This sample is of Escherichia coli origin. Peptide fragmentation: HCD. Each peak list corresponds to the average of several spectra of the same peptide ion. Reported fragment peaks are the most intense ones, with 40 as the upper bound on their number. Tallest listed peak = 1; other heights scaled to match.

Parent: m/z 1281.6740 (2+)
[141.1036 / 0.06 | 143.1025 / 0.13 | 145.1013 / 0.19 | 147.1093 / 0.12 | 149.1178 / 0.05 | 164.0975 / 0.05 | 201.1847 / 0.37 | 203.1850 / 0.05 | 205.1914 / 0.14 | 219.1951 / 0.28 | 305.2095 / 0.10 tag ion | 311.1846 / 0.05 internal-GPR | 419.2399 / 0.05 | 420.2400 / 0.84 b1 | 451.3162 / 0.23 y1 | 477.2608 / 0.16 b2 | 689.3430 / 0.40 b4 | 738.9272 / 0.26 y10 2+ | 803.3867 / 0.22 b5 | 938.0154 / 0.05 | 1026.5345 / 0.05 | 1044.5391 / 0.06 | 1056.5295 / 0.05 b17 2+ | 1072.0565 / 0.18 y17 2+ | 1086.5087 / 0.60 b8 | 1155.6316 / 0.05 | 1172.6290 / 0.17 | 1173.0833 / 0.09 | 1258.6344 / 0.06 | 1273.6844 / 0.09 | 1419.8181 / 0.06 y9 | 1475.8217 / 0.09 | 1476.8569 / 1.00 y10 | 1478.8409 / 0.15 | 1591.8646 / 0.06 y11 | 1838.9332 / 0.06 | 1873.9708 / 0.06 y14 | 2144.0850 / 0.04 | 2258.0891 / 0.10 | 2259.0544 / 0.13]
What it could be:
- [iTRAQ8plex]-DGPDNPAN[Deamidated]GPRPLYNVEK[iTRAQ8plex]: good
PTMs: an iTRAQ 8-plex tag on the N-terminus, deamidation on N8 and an iTRAQ 8-plex tag on K18; Chemical formula: C98[13C]14H176N30[15N]2O36; Theoretical neutral mass: 2561.3335 Da; Bonds covered: 8 of 17; Order taken from the database: P3-D4, P6-A7, P10-E17